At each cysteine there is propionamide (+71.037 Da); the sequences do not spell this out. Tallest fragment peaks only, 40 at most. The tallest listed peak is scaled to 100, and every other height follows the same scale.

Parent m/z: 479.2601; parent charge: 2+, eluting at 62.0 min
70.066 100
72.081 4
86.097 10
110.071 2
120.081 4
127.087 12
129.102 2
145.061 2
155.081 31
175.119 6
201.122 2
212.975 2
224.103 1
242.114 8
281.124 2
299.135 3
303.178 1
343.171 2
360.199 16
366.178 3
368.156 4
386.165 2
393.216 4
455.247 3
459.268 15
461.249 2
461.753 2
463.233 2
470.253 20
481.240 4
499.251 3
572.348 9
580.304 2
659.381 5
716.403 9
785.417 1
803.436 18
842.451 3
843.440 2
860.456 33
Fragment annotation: 70.066: P immonium, 72.081: V immonium, 86.097: L/I immonium, 127.087: a2, 145.061: int(GS), 155.081: b2, 175.119: y1, 201.122: int(SL), 224.103: b3-H2O, 242.114: b3, 281.124: b4-H2O, 299.135: b4, 303.178: y2, 343.171: y3-NH3, 360.199: y3, 368.156: b5-H2O, 386.165: b5, 393.216: y8-H2O++, 459.268: y4, 470.253: p-H2O++, 481.240: b6-H2O, 499.251: b6, 572.348: y5, 580.304: b7-H2O, 659.381: y6, 716.403: y7, 803.436: y8, 842.451: y9-H2O, 860.456: y9
Candidate: PGSGSLVGQR (confident, 99%)
Calculated monoisotopic mass: 956.5039 Da
Error: +1.8 ppm
Matched intensity: 93%
Cleavages seen: 9 of 9
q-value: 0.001
Protein match: 10-formyltetrahydrofolate dehydrogenase (ALDH1L1, E1BMG9)
Species: Bos taurus
Measured neutral mass: 956.506 Da
Cleavage: one end was not made by the enzyme
Order not shown by the fragments: none

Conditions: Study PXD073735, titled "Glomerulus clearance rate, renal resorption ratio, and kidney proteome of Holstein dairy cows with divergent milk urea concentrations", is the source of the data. This one is from Bos taurus. Recorded for this sample: strain: German Holstein; material: kidney cortex and medulla; medium: total mixed ration, 15% crude protein. Enzyme used for proteolysis: trypsin. Measurements were performed with Q Exactive HF as the instrument.